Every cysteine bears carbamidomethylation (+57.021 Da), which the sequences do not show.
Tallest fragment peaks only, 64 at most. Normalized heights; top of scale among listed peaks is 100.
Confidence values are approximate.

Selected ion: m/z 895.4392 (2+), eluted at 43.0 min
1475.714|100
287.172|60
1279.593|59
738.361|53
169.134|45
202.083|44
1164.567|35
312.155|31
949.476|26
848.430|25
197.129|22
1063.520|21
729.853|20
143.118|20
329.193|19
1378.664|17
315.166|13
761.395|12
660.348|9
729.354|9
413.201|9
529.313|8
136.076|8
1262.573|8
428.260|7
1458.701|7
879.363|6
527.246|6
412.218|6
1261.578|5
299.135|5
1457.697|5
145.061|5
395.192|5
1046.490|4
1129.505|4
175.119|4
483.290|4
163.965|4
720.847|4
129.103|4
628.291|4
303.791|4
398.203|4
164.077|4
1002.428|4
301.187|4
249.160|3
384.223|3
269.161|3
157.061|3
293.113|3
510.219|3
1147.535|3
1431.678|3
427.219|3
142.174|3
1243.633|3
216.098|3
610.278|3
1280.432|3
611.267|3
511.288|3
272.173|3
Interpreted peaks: 145.061 b2; 169.134 internal-PV-CO; 175.119 y1; 197.129 internal-PV; 202.083 b3; 216.098 internal-TN; 272.173 y2; 287.172 a4; 312.155 internal-PVD; 315.166 b4; 329.193 y3; 384.223 a5; 412.218 b5; 413.201 internal-PVDT; 428.260 y4; 483.290 a6; 511.288 b6; 527.246 internal-PVDTN; 529.313 y5; 628.291 internal-PVDTNT; 660.348 y6; 729.354 y14-H2O 2+; 729.853 y14-NH3 2+; 738.361 y14 2+; 761.395 y7; 848.430 y8; 949.476 y9; 1046.490 y10-NH3; 1063.520 y10; 1147.535 y11-NH3; 1164.567 y11; 1261.578 b13; 1262.573 y12-NH3; 1279.593 y12; 1378.664 y13; 1457.697 y14-H2O; 1458.701 y14-NH3; 1475.714 y14
Top hit: SGGIPVDTNTSTMTVGPR - firm
Modifications: none; Molecular formula: C73H124N22O28S; Bonds covered: 16 of 17; Source protein: Catalase (LOC116300772, A0A6P8IFP3); Residues: 27-44; Order not fixed by the main ion series: S1-G2

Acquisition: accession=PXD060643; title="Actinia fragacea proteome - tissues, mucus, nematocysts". Sample: Actinia fragacea. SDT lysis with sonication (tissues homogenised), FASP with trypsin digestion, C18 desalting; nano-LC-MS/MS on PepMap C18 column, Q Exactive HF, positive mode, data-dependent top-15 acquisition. Conditions of this sample: extract: SDT buffer protein extract, trypsin digest. Enzyme: trypsin. Precursors were fragmented using HCD; instrument: Q Exactive HF.